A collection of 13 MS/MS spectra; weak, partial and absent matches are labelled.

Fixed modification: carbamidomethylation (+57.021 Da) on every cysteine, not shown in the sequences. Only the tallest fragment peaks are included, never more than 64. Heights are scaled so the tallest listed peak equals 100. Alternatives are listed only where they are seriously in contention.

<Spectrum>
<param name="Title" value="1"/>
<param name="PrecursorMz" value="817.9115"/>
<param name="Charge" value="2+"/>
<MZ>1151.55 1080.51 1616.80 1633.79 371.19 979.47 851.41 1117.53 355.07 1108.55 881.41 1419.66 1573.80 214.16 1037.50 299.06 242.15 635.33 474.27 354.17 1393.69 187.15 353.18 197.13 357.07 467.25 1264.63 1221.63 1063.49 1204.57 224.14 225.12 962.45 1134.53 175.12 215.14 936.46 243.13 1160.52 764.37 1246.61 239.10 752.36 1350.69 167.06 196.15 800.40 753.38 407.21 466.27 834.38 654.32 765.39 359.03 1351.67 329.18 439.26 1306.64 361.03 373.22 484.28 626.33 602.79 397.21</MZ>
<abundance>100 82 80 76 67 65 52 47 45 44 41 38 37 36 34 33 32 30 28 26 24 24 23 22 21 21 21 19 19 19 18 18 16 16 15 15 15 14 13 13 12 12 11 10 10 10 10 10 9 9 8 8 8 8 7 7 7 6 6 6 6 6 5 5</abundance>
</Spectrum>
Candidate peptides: {"QLEIAGFETGHAYAK": "75%", "another sequence or form": "25%"}
Neutral mass: 1633.808 Da
Matched peaks: 214.16 a2, 224.14 b2-H2O, 225.12 b2-NH3, 242.15 b2, 353.18 b3-H2O, 354.17 b3-NH3, 371.19 b3, 466.27 b4-H2O, 467.25 b4-NH3, 484.28 b4, 1063.49 y10-NH3, 1080.51 y10, 1134.53 y11-NH3, 1151.55 y11, 1264.63 y12, 1393.69 y13

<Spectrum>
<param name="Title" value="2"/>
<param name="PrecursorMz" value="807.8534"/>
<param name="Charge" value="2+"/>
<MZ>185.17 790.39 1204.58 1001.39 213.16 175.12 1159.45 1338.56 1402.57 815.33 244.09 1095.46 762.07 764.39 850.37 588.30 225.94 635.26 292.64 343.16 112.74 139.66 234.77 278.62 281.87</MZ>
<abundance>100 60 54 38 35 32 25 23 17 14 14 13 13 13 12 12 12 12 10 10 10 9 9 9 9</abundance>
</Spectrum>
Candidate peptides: {"VIDQGTGETM[+15.9949]GDM[+15.9949]TK": "90%"}
Formula: C63H107N17O28S2
Neutral mass: 1613.692 Da
Order not fixed by the main ion series: V1-I2, D3-Q4, G5-T6, G7-E8, T9-K15
Matched peaks: 185.17 a2, 213.16 b2, 244.09 int(DQ), 635.26 y12-H2O²⁺, 815.33 y7, 1001.39 y9, 1095.46 y11-CH4SO, 1159.45 y11, 1402.57 y13

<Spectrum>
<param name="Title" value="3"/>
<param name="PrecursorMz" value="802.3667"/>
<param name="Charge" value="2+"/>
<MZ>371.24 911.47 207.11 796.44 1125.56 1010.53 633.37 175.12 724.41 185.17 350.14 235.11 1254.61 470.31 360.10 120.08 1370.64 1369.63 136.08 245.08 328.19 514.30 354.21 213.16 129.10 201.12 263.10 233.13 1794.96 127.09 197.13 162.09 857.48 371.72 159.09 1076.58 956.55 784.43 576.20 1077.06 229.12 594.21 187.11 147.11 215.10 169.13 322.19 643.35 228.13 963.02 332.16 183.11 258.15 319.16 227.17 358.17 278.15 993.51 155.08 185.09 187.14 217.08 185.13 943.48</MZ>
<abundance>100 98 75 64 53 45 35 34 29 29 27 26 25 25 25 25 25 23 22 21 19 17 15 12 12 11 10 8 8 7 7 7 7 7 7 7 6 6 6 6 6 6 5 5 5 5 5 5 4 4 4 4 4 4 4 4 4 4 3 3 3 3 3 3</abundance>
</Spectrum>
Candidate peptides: {"SFDEDVDYYVPVR": "99%"}
Formula: C73H102N16O25
Neutral mass: 1602.719 Da
Order not fixed by the main ion series: S1-F2, P11-V12
Matched peaks: 120.08 Imm-F, 136.08 Imm-Y, 169.13 int(VP-CO), 175.12 y1, 187.11 int(DV-CO), 197.13 int(VP), 207.11 a2, 215.10 int(DV), 217.08 int(DE-CO), 235.11 b2, 245.08 int(DE), 263.10 int(FD), 350.14 b3, 354.21 y3-NH3, 360.10 int(DED), 371.24 y3, 470.31 y4, 576.20 b5-H2O, 594.21 b5, 633.37 y5, 796.44 y6, 911.47 y7, 993.51 y8-NH3, 1010.53 y8, 1125.56 y9, 1254.61 y10, 1369.63 y11

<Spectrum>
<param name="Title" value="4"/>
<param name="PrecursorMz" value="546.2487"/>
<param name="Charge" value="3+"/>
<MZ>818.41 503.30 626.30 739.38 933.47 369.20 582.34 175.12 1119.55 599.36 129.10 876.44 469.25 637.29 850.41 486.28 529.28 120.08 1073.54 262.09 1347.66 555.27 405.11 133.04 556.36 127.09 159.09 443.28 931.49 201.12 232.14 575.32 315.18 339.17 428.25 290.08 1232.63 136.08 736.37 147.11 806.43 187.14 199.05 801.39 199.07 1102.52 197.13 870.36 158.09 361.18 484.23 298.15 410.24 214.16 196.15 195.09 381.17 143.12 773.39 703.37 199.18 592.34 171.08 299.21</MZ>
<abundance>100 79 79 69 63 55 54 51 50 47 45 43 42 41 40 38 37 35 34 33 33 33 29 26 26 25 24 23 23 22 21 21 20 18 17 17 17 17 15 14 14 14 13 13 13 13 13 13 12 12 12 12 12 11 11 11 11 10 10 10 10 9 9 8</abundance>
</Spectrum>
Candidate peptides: {"CEDIWGHLAADGHR": "99%"}
Formula: C69H101N23O22S
Neutral mass: 1635.724 Da
Order not fixed by the main ion series: C1-E2, G12-H13
Matched peaks: 133.04 a1, 158.09 y1-NH3, 159.09 Imm-W, 175.12 y1, 262.09 a2, 290.08 b2, 369.20 y3, 381.17 int(WGH), 405.11 b3, 484.23 y4, 555.27 y5, 626.30 y6, 739.38 y7, 876.44 y8, 933.47 y9, 1102.52 y10-NH3, 1119.55 y10, 1232.63 y11, 1347.66 y12

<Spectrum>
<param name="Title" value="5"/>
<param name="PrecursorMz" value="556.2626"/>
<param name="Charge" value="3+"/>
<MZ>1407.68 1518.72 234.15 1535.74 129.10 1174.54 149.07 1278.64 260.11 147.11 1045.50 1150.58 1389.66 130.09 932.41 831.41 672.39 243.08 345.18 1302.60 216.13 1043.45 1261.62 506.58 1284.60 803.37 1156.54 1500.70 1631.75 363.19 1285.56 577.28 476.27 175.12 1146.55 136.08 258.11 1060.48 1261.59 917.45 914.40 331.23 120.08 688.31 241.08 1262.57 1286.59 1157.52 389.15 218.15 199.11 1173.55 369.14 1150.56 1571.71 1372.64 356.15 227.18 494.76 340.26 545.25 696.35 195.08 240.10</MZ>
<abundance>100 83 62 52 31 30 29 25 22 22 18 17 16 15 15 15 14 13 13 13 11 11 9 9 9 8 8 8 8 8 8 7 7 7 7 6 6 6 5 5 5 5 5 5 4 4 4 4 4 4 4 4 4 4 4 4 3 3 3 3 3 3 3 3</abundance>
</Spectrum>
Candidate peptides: {"MQEQYRPEEIESK": "99%"}
Formula: C70H111N19O26S
Neutral mass: 1665.766 Da
Order not fixed by the main ion series: Y5-R6, P7-E9
Matched peaks: 129.10 y1-H2O, 130.09 y1-NH3, 136.08 Imm-Y, 147.11 y1, 216.13 y2-H2O, 234.15 y2, 240.10 int(QE-H2O), 243.08 b2-NH3, 258.11 int(QE), 260.11 b2, 345.18 y3-H2O, 356.15 int(PEE), 363.19 y3, 389.15 b3, 476.27 y4, 577.28 int(EQYR), 831.41 y7, 1150.58 y9, 1261.62 y10-NH3, 1278.64 y10, 1286.59 b10-H2O, 1389.66 y11-H2O, 1407.68 y11, 1518.72 y12-NH3, 1535.74 y12

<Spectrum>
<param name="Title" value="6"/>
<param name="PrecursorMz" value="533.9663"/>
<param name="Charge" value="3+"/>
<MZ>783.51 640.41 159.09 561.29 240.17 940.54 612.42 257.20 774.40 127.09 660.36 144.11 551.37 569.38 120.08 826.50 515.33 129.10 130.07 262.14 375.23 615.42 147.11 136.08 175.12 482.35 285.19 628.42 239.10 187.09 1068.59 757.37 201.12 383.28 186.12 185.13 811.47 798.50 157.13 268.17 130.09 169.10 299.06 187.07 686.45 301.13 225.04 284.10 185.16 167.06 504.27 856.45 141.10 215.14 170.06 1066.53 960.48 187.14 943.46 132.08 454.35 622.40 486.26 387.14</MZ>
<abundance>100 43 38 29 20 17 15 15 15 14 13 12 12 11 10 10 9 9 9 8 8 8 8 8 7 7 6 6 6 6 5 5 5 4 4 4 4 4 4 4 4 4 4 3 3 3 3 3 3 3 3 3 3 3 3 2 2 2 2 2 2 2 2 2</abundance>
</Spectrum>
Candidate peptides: {"RIIVSAWNVGELDK": "99%"}
Formula: C72H118N20O21
Neutral mass: 1598.877 Da
Order not fixed by the main ion series: R1-I3
Matched peaks: 127.09 b2-NH3²⁺, 129.10 y1-H2O, 130.09 y1-NH3, 147.11 y1, 159.09 Imm-W, 187.07 int(GE), 262.14 y2, 285.19 b5²⁺, 301.13 int(WN), 375.23 y3, 383.28 b3, 454.35 a4, 482.35 b4, 486.26 y4-H2O, 504.27 y4, 551.37 b5-H2O, 561.29 y5, 569.38 b5, 612.42 a6, 622.40 b6-H2O, 640.41 b6, 660.36 y6, 757.37 y7-NH3, 774.40 y7, 798.50 a7, 826.50 b7, 940.54 b8, 943.46 y8-NH3, 960.48 y8

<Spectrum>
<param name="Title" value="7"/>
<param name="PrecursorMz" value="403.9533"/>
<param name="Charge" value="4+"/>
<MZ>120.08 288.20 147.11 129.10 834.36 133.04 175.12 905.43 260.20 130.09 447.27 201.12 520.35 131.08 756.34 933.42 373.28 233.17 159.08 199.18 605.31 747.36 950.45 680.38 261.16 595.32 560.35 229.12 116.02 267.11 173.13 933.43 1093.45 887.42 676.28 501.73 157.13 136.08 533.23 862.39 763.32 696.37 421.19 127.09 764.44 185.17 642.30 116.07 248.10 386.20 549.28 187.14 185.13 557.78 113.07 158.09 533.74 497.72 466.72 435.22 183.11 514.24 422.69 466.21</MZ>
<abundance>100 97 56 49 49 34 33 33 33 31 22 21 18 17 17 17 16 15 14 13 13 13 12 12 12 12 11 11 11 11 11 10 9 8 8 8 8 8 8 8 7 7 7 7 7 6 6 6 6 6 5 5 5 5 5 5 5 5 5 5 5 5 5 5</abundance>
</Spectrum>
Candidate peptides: {"ASGTEHHGGVCFLIK": "99%"}
Formula: C70H109N21O21S
Neutral mass: 1611.784 Da
Order not fixed by the main ion series: A1-S2, G3-G9
Matched peaks: 120.08 Imm-F, 129.10 y1-H2O, 130.09 y1-NH3, 131.08 a2, 133.04 Imm-C(cam), 147.11 y1, 159.08 b2, 187.14 y3²⁺, 260.20 y2, 373.28 y3, 421.19 int(CFL), 520.35 y4, 680.38 y5, 834.36 b9, 905.43 a10, 933.42 b10, 1093.45 b11

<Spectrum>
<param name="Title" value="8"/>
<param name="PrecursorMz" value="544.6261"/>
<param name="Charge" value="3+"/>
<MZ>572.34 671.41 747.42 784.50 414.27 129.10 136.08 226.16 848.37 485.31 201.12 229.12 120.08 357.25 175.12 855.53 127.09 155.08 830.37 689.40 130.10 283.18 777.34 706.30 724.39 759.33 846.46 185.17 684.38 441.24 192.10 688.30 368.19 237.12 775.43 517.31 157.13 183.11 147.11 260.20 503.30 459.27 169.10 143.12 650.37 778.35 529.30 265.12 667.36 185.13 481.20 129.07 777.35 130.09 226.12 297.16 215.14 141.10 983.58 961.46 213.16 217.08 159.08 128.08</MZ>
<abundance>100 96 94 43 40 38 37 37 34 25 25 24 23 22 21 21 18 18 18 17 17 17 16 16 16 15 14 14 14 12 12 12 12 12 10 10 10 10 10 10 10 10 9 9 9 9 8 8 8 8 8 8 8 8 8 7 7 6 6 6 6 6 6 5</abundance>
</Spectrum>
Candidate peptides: {"YTDTPAGAALVSAGPKL": "99%"}
Formula: C73H118N18O24
Neutral mass: 1630.856 Da
Order not fixed by the main ion series: Y1-T2, D3-T4, P5-A6, K16-L17
Matched peaks: 127.09 int(GP-CO), 129.07 int(AG), 136.08 Imm-Y, 141.10 int(PA-CO), 155.08 int(GP), 157.13 int(AL-CO), 159.08 int(SA), 169.10 int(PA), 185.13 int(AL), 185.17 int(LV-CO), 213.16 int(LV), 217.08 int(TD), 226.12 int(PAG), 226.16 int(PK), 237.12 a2, 260.20 y2, 265.12 b2, 283.18 int(GPK), 297.16 int(PAGA), 357.25 y3, 368.19 int(PAGAA), 414.27 y4, 481.20 b4, 485.31 y5, 572.34 y6, 671.41 y7, 684.38 y15²⁺, 688.30 b7-H2O, 706.30 b7, 759.33 b8-H2O, 777.35 b8, 784.50 y8, 830.37 b9-H2O, 848.37 b9, 855.53 y9, 961.46 b10, 983.58 y11

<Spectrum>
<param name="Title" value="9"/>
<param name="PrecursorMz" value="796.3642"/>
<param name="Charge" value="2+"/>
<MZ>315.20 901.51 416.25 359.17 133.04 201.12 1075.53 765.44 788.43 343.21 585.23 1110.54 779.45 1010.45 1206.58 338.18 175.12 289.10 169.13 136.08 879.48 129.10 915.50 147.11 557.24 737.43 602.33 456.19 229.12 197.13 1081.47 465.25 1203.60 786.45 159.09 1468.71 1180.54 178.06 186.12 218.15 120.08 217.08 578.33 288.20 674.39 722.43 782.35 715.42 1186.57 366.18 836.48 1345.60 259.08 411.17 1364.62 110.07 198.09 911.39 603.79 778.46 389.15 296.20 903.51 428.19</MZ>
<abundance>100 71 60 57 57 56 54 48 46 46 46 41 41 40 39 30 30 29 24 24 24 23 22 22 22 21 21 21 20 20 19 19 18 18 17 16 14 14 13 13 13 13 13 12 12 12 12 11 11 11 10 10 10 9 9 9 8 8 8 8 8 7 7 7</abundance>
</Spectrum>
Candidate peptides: {"DICQCEALWTPAK": "99%"}
Formula: C68H106N18O22S2
Neutral mass: 1590.714 Da
Order not fixed by the main ion series: D1-I2
Matched peaks: 129.10 y1-H2O, 133.04 Imm-C(cam), 147.11 y1, 159.09 Imm-W, 201.12 a2, 218.15 y2, 229.12 b2, 315.20 y3, 389.15 b3, 416.25 y4, 602.33 y5, 715.42 y6, 786.45 y7, 915.50 y8, 1075.53 y9, 1186.57 y10-NH3, 1203.60 y10, 1345.60 y11-H2O

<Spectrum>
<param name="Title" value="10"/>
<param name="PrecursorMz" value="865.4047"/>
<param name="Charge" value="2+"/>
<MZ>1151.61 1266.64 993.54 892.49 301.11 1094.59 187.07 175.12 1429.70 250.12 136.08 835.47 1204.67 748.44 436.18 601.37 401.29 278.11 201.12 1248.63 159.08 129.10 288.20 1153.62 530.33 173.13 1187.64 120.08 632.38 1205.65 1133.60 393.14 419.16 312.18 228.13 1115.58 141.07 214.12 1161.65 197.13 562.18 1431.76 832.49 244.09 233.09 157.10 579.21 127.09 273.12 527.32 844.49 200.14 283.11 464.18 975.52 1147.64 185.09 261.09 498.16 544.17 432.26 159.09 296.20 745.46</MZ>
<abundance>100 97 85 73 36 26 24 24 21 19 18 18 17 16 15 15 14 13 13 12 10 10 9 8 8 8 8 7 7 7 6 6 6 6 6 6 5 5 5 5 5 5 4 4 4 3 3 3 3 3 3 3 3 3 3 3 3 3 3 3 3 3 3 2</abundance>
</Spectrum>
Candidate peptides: {"GENYDGTTGSFAELLR": "99%"}
Formula: C74H112N20O28
Neutral mass: 1728.795 Da
Order not fixed by the main ion series: G1-E2
Matched peaks: 120.08 Imm-F, 136.08 Imm-Y, 159.08 a2, 175.12 y1, 187.07 b2, 244.09 int(EN), 250.12 int(NY-CO), 273.12 a3, 278.11 int(NY), 283.11 b3-H2O, 288.20 y2, 301.11 b3, 393.14 int(NYD), 401.29 y3, 436.18 a4, 464.18 b4, 530.33 y4, 562.18 b5-NH3, 579.21 b5, 601.37 y5, 748.44 y6, 835.47 y7, 892.49 y8, 993.54 y9, 1094.59 y10, 1133.60 y11-H2O, 1151.61 y11, 1248.63 y12-H2O, 1266.64 y12, 1429.70 y13

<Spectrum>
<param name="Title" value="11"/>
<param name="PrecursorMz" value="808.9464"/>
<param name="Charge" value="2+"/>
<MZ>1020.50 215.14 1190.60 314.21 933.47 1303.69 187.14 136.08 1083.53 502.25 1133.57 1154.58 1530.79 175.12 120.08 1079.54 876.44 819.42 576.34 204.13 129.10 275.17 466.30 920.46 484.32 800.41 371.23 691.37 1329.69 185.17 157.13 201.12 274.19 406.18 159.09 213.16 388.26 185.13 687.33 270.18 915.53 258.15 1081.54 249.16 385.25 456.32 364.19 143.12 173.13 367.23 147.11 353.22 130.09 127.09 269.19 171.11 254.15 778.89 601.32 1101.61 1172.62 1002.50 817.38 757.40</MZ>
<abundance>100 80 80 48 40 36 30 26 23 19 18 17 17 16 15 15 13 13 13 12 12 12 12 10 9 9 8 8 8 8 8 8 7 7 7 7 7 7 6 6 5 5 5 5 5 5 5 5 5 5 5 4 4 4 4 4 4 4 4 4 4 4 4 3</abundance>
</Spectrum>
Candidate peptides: {"TLVLGISGGQDSTLAGK": "99%"}
Formula: C69H121N19O25
Neutral mass: 1615.878 Da
Order not fixed by the main ion series: T1-L2, Q10-D11, S12-T13
Matched peaks: 129.10 y1-H2O, 130.09 y1-NH3, 143.12 int(LG-CO), 147.11 y1, 157.13 int(LA-CO), 171.11 int(LG), 173.13 int(IS-CO), 185.13 int(LA), 185.17 int(LV-CO), 187.14 a2, 201.12 int(IS), 204.13 y2, 213.16 int(LV), 215.14 b2, 258.15 y3-NH3, 270.18 int(VLG), 275.17 y3, 314.21 b3, 371.23 y4-NH3, 388.26 y4, 456.32 a5, 466.30 b5-H2O, 484.32 b5, 576.34 y6, 819.42 y8, 876.44 y9, 933.47 y10, 1020.50 y11, 1133.57 y12, 1190.60 y13, 1303.69 y14

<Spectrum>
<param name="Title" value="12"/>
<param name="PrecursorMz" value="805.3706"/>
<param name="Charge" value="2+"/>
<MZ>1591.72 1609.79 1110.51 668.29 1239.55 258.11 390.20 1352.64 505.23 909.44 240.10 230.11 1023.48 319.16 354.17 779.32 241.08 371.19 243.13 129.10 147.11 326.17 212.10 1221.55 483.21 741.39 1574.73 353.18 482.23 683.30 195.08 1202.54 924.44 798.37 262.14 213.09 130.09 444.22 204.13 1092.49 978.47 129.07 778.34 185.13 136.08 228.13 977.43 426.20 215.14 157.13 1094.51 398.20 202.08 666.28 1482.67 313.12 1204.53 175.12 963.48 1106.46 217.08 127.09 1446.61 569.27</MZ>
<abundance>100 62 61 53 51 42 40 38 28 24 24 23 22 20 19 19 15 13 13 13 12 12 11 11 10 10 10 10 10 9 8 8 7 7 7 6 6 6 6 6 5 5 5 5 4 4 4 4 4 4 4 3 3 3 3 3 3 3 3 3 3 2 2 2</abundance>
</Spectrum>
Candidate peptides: {"QEIESNLQYDAGDK": "99%"}
Formula: C67H104N18O28
Neutral mass: 1608.727 Da
Order not fixed by the main ion series: Q1-E2, L7-Q8
Matched peaks: 129.07 int(AG), 129.10 y1-H2O, 130.09 y1-NH3, 136.08 Imm-Y, 147.11 y1, 202.08 int(SN), 215.14 int(EI-CO), 217.08 int(ES), 228.13 int(NL), 230.11 a2, 240.10 b2-H2O, 241.08 b2-NH3, 243.13 int(EI), 258.11 b2, 262.14 y2, 319.16 y3, 353.18 b3-H2O, 354.17 b3-NH3, 371.19 b3, 390.20 y4, 482.23 b4-H2O, 483.21 b4-NH3, 505.23 y5, 668.29 y6, 683.30 b6-H2O, 778.34 y7-H2O, 779.32 y7-NH3, 909.44 y8, 924.44 b8-H2O, 1023.48 y9, 1092.49 y10-H2O, 1110.51 y10, 1202.54 b10-H2O, 1221.55 y11-H2O, 1239.55 y11, 1352.64 y12, 1446.61 b13-NH3

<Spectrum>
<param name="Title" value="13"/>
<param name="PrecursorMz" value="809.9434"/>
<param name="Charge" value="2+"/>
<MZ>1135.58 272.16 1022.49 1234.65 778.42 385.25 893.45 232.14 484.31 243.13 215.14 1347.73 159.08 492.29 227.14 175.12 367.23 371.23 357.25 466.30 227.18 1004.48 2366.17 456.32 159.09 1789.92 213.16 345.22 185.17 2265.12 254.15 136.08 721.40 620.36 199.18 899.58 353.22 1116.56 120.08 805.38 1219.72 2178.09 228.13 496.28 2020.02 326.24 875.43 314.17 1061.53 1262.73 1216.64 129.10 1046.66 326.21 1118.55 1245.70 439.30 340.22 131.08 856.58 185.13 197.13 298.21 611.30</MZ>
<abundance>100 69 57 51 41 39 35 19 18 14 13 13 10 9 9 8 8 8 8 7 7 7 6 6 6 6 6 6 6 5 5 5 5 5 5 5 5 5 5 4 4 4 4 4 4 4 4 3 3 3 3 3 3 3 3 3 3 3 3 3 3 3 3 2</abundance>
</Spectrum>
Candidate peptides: {"SALLVLEDGTQFIGR": "99%"}
Formula: C72H119N19O23
Neutral mass: 1617.872 Da
Order not fixed by the main ion series: S1-A2
Matched peaks: 120.08 Imm-F, 131.08 a2, 159.08 b2, 175.12 y1, 185.13 int(AL), 185.17 int(LV-CO), 199.18 int(LL-CO), 213.16 int(LV), 215.14 int(LE-CO), 227.18 int(LL), 232.14 y2, 243.13 int(LE), 254.15 b3-H2O, 272.16 b3, 298.21 int(ALL), 326.24 int(LLV), 345.22 y3, 357.25 a4, 367.23 b4-H2O, 385.25 b4, 456.32 a5, 466.30 b5-H2O, 484.31 b5, 492.29 y4, 620.36 y5, 721.40 y6, 778.42 y7, 875.43 y8-H2O, 893.45 y8, 1004.48 y9-H2O, 1022.49 y9, 1118.55 y10-NH3, 1135.58 y10, 1216.64 y11-H2O, 1234.65 y11, 1347.73 y12

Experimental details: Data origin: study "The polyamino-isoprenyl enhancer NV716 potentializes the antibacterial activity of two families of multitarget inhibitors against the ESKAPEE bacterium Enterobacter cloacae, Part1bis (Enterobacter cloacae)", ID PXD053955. Organism(s): Enterobacter cloacae. The proteins had been digested by trypsin. Instrument | Q Exactive Plus. Note that fragments of known charge are reported as if singly charged.